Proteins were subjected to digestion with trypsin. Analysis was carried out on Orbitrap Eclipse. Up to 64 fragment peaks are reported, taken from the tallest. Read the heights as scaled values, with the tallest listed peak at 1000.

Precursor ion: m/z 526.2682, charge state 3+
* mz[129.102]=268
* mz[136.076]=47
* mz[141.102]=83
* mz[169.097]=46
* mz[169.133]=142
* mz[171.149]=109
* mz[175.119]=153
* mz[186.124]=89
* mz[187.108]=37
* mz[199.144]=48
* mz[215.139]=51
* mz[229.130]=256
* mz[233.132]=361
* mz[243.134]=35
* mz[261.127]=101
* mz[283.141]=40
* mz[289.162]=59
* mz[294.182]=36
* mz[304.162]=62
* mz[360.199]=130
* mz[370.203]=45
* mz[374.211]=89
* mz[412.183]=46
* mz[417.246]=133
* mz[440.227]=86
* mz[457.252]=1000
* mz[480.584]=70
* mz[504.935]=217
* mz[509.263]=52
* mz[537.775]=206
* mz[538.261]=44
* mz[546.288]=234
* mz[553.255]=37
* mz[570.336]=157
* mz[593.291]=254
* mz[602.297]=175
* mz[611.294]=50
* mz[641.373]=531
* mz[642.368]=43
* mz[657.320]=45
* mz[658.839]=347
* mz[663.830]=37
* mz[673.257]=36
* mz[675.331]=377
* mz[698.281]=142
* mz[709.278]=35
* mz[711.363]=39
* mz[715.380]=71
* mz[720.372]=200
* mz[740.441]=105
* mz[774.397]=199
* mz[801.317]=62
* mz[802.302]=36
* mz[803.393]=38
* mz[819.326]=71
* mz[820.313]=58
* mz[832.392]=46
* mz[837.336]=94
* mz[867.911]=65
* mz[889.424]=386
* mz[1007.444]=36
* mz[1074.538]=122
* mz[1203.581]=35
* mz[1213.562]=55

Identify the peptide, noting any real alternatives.
M(+15.99)LLEGKDVEEIER, almost certain

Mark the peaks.
y1 (175.119); internal-GK (186.124); internal-LE-CO (215.139); a2 (233.132); internal-LE (243.134); b2 (261.127); y2 (304.162); b3 (374.211); y3 (417.246); p-CH4SO^3+ (504.935); y8^2+ (509.263); y9^2+ (537.775); y4 (546.288); y10-H2O^2+ (593.291); y10^2+ (602.297); y5-H2O (657.320); y11^2+ (658.839); y5 (675.331); y12^2+ (715.380); y6 (774.397); b7 (803.393); y7 (889.424); y9 (1074.538); y10 (1203.581)
Likely interfering peptide: GASTGYDNAVALPAGGR (3+, m/z 526.26): y3 (289.162); y4 (360.199); y5 (457.252); y6 (570.336); y7 (641.373); y8 (740.441); b9 (837.336); b11 (1007.444)